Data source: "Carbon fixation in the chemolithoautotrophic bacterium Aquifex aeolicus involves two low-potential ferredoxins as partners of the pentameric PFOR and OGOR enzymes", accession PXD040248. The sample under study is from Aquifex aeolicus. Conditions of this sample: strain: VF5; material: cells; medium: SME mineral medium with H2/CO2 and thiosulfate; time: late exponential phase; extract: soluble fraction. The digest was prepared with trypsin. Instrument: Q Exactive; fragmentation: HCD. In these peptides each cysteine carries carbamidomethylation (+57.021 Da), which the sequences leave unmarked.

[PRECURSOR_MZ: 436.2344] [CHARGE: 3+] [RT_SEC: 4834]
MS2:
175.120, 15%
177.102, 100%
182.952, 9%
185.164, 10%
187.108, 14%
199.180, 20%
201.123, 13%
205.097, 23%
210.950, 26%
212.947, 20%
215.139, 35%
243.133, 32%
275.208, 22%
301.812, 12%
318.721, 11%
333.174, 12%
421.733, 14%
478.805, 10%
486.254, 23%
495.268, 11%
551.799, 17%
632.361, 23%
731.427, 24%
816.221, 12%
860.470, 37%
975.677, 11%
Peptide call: GFLEEVEVEKK, probability 99%
Chemical formula: C59H95N13O20 | Theoretical neutral mass: 1305.6816 Da | Precursor error: -0.2 ppm | Matched intensity: 65% | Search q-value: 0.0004 | Organism: Aquifex aeolicus | Residues whose order the peaks leave open: G1-F2, E7-E9
Peak labels: 275.208 [y2]; 632.361 [y5]; 731.427 [y6]; 860.470 [y7]; 495.268 [y8++]; 551.799 [y9++]; 205.097 [b2]; 421.733 [y7-H2O++]; 486.254 [y8-H2O++]; 177.102 [a2]; 215.139 [int LE-CO]; 243.133 [int LE]